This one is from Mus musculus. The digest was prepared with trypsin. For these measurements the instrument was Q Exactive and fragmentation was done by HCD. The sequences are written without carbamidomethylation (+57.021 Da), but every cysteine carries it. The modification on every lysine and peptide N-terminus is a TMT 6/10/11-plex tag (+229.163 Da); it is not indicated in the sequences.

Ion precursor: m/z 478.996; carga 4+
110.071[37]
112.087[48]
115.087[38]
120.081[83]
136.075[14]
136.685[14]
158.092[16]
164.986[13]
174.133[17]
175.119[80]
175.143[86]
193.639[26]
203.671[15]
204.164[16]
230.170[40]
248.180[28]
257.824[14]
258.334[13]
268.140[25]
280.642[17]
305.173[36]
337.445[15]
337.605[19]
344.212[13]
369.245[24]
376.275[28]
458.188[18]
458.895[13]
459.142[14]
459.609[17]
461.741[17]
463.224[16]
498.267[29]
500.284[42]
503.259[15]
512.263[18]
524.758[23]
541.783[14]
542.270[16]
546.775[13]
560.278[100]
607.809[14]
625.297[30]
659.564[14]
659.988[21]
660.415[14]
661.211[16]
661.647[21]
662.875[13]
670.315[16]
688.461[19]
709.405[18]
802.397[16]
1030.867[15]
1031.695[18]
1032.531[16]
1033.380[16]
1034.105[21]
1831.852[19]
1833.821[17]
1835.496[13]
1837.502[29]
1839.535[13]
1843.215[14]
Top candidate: RMFGGSGTSSRPSSNR [0.99]
Mods: only the fixed ones
Molecular formula: C74[13C]4H130N27[15N]O26S
Bonds covered: 9 of 15
Species: Mus musculus
Fragment ions: 175.119: y1 | 463.224: y4 | 560.278: y5 | 280.642: y5 2+ | 524.758: y10 2+ | 625.297: y13 2+ | 193.639: b1 2+ | 461.741: b7 2+ | 512.263: b8 2+ | 542.270: b14 3+ | 158.092: y1-NH3 | 500.284: b2-NH3 | 503.259: b8-H2O 2+ | 546.775: b9-H2O 2+ | 112.087: R-NH3 immonium | 120.081: F immonium | 230.170: intact tag